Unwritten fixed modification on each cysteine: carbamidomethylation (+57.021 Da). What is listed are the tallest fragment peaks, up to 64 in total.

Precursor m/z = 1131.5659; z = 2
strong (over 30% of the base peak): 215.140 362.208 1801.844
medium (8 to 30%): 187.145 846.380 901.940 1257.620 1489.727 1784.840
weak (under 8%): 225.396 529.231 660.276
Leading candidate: TLFVPTNTMANLISVMGHCR
Assignment confidence: strong, 90%
Competing matches: none
PTMs: only the fixed ones
Chemical formula: C97H160N28O28S3
Error: +2.4 ppm
Bond coverage: 8 of 19
Protein: L-threonine aldolase (Tha1, Q6XPS7)
Protein positions: 91-110
Explained peaks:
a2: 187.15
b2: 215.14
b3: 362.21
y4: 529.23
y5: 660.28
y7: 846.38
y11: 1257.62
y13: 1489.73
y16-17: 1784.84
y16: 1801.84

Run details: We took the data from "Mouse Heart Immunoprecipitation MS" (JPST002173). This sample is of Mus musculus origin. The proteins had been digested by trypsin. MS used: Q Exactive.